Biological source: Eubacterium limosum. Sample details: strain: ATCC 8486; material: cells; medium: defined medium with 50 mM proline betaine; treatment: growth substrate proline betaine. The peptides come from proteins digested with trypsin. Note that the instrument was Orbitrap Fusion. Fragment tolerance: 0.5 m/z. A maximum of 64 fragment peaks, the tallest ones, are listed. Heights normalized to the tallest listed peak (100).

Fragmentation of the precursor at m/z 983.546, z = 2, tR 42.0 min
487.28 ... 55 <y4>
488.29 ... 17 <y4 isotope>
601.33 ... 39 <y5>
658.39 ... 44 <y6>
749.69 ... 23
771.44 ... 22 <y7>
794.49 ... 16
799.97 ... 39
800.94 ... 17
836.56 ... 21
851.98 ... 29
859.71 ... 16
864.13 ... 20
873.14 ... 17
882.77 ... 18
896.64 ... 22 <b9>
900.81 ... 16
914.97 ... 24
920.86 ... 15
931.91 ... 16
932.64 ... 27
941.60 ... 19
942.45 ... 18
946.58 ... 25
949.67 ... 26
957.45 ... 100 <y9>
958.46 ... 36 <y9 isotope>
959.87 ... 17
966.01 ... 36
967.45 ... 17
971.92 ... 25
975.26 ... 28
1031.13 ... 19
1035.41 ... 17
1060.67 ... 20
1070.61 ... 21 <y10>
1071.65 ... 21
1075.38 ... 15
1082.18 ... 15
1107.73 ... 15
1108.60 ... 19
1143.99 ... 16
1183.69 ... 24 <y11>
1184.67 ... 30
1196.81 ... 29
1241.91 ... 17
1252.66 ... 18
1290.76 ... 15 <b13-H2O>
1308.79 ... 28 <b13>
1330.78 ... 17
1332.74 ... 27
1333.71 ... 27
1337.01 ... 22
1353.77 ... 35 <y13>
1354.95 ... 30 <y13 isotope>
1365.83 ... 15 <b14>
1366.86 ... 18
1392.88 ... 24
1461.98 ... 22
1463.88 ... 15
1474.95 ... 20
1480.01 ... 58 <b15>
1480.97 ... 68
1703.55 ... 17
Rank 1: LGLESIGLLLGELGNPQDK, probability 99%
Intensity explained: 35%; Bond coverage: 8 of 18